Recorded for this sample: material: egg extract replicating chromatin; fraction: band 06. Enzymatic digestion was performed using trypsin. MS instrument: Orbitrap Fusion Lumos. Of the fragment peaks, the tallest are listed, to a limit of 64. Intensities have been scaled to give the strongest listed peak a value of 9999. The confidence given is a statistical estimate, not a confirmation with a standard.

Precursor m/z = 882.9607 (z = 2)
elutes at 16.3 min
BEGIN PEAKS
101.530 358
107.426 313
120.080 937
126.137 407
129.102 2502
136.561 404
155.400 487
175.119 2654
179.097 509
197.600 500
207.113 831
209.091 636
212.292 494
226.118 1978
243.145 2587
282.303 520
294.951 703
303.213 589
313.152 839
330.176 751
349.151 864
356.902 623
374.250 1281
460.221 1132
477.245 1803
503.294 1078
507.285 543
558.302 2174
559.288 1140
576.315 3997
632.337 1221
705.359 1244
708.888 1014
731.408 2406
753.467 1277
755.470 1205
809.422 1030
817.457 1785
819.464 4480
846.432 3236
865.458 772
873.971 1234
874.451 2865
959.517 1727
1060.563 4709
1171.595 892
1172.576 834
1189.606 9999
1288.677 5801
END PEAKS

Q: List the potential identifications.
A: FSNKVETIDVEEAKR (99%)

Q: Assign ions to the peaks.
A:
* 1189.606 = y10
* 1288.677 = y11
* 1060.563 = y9
* 576.315 = b5
* 846.432 = y7
* 874.451 = prec-NH3 2+
* 175.119 = y1
* 243.145 = NK internal
* 731.408 = y6
* 558.302 = b5-H2O
* 477.245 = b4
* 959.517 = y8
* 374.250 = y3
* 705.359 = b6
* 632.337 = y5
* 559.288 = b5-NH3
* 460.221 = b4-NH3
* 503.294 = y4
* 809.422 = y14 2+
* 708.888 = y12 2+
* 120.080 = Imm-F
* 1171.595 = y10-H2O
* 349.151 = b3
* 1172.576 = y10-NH3
* 207.113 = a2
* 330.176 = SNK internal
* 303.213 = y2

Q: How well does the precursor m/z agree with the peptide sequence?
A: Calculated m/z: 882.9600; error: +0.8 ppm.